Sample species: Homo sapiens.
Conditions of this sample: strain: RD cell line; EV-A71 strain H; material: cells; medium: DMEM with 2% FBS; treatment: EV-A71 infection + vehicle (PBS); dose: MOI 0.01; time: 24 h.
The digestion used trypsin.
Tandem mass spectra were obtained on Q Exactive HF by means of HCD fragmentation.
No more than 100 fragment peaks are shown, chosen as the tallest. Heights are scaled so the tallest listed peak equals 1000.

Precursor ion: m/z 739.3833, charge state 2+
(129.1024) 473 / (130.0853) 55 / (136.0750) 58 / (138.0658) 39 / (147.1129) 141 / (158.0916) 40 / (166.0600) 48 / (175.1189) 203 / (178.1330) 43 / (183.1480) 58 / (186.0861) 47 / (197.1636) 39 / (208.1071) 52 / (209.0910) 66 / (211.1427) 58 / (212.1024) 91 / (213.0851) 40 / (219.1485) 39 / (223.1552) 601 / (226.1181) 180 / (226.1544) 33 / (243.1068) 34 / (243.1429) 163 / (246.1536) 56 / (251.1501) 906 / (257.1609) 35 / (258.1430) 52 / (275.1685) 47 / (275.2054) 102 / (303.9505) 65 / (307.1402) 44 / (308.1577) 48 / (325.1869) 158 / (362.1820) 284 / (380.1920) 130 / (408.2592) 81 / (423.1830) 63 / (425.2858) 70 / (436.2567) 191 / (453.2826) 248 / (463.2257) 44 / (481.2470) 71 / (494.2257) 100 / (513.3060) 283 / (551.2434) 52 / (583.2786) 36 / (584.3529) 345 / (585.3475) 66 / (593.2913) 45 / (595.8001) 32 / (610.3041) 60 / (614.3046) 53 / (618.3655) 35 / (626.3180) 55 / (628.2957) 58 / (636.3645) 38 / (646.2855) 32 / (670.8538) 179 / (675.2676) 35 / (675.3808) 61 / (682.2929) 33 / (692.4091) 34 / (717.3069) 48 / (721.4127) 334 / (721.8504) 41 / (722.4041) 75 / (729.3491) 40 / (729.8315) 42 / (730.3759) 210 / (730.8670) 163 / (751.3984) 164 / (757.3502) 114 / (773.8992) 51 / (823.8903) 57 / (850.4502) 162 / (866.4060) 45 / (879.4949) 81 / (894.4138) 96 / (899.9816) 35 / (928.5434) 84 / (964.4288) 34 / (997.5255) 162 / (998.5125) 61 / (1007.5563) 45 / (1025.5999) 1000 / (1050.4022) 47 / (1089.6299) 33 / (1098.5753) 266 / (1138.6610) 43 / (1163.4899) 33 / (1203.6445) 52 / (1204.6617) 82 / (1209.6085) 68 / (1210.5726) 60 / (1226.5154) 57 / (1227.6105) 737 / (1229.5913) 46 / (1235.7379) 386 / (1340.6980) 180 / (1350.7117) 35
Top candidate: HLETFEHPNVVR (prob. 0.99)
Modifications: none | Formula: C66H100N20O19 | Mass error: +3.2 ppm | Backbone bonds with an ion: 8 of 11 | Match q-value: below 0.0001 | Protein match: Cyclin-dependent kinase 6 (CDK6, Q00534) | Protein positions: 67-78 | Order not fixed by the main ion series: P8-V11
Peak identities: [(158.0916, "y1-NH3+"), (175.1189, "y1+"), (212.1024, "int. PN"), (223.1552, "a2+"), (251.1501, "b2+"), (257.1609, "y2-NH3+"), (362.1820, "b3-H2O+"), (380.1920, "b3+"), (463.2257, "b4-H2O+"), (481.2470, "b4+"), (584.3529, "y5+"), (610.3041, "b5-H2O+"), (614.3046, "y10++"), (670.8538, "y11++"), (721.4127, "y6+"), (730.3759, "prec-H2O++"), (730.8670, "prec-NH3++"), (757.3502, "b6+"), (850.4502, "y7+"), (894.4138, "b7+"), (997.5255, "y8+"), (1098.5753, "y9+"), (1209.6085, "y10-H2O+"), (1210.5726, "y10-NH3+"), (1227.6105, "y10+"), (1340.6980, "y11+")]
Another precursor seems to contribute: KNPLPPSVGVVDKK (2+, m/z 739.44): y1+ 147.1129, b4+ 453.2826, y9+ 928.5434, y10+ 1025.5999, y12+ 1235.7379